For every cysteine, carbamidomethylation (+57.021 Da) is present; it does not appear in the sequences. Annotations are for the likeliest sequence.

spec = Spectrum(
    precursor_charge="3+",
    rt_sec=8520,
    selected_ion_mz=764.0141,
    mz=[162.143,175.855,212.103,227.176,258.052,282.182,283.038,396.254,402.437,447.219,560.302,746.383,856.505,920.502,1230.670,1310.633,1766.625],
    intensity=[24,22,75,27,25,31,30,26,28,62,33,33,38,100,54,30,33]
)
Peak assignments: 447.219 (y4) | 560.302 (y5) | 746.383 (y6)
Proposed peptides:
  NGFGYLSPDDTTEFWLGNEK 60%
  none of these 40%

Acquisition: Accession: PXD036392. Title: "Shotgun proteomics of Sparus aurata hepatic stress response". Sample source (organism): Sparus aurata. Sample conditions: material: liver; trial: overcrowding; time: 54 days. Protease for the digest: trypsin. The spectra were recorded on Q Exactive.